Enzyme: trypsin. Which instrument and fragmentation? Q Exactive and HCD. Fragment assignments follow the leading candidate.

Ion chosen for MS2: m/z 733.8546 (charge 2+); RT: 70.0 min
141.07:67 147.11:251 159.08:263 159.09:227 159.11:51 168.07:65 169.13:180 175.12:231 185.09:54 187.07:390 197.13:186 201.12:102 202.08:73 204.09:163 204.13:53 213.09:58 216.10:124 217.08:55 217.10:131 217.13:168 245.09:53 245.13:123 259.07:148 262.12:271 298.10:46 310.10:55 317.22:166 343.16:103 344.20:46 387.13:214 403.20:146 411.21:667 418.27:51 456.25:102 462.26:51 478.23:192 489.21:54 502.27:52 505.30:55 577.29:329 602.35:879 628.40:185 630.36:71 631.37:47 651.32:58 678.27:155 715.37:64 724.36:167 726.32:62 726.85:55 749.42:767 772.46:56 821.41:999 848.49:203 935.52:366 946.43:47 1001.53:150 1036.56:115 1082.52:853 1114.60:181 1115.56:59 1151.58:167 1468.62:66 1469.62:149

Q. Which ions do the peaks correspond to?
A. 602.35 y6, 749.42 y7, 187.07 b2, 935.52 y9, 159.08 a2, 147.11 y1, 848.49 y8, 1151.58 y11, 317.22 y3, 1036.56 y10, 343.16 internal PSTG, 456.25 internal PSTGI, 505.30 y5, 418.27 y4, 344.20 internal VFP, 298.10 b3-H2O

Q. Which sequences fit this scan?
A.
1) GEEDTSVFPSTGIK - high, 99%

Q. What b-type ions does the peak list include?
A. b2.